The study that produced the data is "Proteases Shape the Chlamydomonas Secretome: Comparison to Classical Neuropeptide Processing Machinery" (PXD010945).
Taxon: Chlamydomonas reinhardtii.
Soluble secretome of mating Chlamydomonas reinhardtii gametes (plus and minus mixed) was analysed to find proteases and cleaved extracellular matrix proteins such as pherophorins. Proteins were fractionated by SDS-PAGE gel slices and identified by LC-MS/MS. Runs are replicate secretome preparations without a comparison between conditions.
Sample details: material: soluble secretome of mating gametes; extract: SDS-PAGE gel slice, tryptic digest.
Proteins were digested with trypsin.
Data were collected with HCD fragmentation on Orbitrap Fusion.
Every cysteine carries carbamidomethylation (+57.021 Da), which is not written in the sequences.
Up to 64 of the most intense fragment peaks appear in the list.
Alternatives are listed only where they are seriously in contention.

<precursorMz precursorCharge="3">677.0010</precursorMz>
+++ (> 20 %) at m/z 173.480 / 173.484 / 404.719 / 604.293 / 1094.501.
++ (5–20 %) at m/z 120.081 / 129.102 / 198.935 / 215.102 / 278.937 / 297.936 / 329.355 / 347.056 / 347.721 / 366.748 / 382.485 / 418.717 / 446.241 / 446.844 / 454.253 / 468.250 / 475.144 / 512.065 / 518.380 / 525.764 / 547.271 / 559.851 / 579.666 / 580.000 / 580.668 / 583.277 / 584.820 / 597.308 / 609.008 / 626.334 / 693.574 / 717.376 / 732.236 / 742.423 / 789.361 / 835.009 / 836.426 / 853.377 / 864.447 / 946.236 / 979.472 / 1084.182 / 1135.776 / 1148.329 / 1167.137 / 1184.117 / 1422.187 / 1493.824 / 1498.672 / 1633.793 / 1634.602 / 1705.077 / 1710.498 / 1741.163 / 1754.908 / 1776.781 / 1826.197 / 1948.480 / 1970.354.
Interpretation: NEHKEVVVDDFLGAEEAK
Certainty: 90%
Modified residues: none
Backbone bonds with an ion: 7 of 17
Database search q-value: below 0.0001
Organism: Chlamydomonas reinhardtii
Precursor neutral mass: 2027.981 Da
Order not fixed by the main ion series: N1-V7, A14-K18
Assignments: 120.081 immonium F, 129.102 y1-H2O, 418.717 b7^2+, 468.250 b8^2+, 525.764 b9^2+, 547.271 y5, 583.277 b10^2+, 604.293 y6, 717.376 y7, 836.426 b7, 864.447 y8, 979.472 y9, 1094.501 y10